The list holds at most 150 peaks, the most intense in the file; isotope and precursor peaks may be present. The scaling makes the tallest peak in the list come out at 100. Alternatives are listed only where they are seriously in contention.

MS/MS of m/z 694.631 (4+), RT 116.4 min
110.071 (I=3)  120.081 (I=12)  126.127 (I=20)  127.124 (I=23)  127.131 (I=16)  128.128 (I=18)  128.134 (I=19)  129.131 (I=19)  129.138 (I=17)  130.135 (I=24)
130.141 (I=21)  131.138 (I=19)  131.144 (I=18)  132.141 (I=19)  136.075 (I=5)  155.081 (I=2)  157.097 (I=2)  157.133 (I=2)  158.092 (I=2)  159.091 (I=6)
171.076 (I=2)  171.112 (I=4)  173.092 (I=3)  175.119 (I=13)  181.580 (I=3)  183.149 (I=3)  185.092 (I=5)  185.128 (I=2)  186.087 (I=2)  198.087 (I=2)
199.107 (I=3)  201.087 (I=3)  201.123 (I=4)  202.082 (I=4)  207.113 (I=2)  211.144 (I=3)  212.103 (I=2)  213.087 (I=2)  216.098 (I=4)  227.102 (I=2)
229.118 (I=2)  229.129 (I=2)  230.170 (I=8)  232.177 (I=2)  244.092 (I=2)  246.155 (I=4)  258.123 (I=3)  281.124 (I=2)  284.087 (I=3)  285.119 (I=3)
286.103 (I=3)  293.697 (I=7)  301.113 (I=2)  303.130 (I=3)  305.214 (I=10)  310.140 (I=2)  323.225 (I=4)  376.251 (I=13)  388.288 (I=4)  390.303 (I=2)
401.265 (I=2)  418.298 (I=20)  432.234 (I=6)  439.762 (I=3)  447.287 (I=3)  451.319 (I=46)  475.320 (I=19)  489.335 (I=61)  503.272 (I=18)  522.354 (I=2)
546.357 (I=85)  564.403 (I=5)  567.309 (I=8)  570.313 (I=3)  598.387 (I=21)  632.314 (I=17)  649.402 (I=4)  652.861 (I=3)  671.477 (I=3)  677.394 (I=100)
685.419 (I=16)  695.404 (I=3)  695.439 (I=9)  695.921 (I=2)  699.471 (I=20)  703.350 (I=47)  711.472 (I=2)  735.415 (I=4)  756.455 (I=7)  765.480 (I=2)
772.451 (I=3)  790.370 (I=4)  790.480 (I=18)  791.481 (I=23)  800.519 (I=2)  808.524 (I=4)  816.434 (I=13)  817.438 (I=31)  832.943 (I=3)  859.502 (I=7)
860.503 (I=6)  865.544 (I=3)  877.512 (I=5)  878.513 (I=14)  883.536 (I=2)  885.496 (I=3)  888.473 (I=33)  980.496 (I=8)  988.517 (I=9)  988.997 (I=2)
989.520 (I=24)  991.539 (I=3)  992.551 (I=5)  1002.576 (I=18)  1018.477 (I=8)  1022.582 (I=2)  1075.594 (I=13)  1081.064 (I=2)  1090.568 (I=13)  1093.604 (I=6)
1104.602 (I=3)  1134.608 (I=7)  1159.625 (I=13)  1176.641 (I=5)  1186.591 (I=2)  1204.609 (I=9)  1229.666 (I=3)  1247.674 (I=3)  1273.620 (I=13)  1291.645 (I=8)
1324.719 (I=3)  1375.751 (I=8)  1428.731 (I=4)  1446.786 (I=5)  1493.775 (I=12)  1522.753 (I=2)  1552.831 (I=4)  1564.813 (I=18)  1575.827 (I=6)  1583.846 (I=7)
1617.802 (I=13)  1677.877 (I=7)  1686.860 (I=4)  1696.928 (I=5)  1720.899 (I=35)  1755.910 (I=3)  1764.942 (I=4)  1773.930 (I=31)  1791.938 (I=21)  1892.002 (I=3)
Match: unassigned

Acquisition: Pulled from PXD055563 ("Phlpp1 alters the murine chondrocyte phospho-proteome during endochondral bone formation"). This sample is of Mus musculus origin. Digested with trypsin. Mass spectrometer used: Orbitrap Fusion Lumos.